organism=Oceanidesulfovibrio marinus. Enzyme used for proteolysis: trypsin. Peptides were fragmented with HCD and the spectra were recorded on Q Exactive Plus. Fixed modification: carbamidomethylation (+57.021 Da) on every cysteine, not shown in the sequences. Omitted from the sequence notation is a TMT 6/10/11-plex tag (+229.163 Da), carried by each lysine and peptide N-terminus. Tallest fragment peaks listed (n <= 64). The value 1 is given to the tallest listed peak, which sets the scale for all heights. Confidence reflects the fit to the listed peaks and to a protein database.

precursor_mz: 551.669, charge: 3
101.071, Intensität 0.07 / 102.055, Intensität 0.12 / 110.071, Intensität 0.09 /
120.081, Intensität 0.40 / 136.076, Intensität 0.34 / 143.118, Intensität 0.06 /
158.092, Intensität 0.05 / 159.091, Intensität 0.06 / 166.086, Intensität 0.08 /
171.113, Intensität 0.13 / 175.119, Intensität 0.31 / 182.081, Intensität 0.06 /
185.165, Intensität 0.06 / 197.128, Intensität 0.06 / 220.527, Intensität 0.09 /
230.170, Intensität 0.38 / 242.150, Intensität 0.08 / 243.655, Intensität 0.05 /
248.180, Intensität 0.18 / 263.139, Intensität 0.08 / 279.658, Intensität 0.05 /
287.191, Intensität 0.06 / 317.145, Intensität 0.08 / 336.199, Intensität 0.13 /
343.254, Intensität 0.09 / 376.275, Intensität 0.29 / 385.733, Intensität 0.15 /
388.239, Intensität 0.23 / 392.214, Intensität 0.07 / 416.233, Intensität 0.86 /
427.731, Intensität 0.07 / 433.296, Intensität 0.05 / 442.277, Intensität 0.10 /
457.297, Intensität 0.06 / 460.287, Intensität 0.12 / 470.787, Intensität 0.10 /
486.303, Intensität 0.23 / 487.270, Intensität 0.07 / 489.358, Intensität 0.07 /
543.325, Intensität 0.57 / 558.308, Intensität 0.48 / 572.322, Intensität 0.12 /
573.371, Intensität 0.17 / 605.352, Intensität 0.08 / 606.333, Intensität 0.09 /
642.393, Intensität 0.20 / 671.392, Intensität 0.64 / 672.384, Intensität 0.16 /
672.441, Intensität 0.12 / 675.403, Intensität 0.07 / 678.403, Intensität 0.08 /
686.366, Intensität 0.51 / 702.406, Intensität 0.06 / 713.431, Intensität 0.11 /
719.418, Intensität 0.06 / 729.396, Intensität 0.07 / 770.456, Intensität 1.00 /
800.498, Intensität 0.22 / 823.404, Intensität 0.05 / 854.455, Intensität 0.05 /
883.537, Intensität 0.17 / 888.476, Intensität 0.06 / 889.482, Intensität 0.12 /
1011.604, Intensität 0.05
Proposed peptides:
  EQALVLGAVGPTLR	0.99
Modifications: only the fixed ones
Calculated monoisotopic mass: 1651.9824 Da
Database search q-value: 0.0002
Source protein: NADH-quinone oxidoreductase subunit D (DQK91_08940, A0A6P1ZI24)
Organism: Oceanidesulfovibrio marinus
Observed mass: 1651.985 Da
Residues the ladder does not order: E1-Q2, P11-L13
Identified fragments: 101.071 -> imm Q, 102.055 -> imm E, 158.092 -> y(1)-NH3, 175.119 -> y(1), 230.170 -> intact tag, 242.150 -> internal LGA, 243.655 -> y(4)^2, 385.733 -> y(8)^2, 486.303 -> y(4), 487.270 -> b(2), 543.325 -> y(5), 558.308 -> b(3), 642.393 -> y(6), 671.392 -> b(4), 713.431 -> y(7), 770.456 -> b(5), 883.537 -> b(6), 1011.604 -> b(8)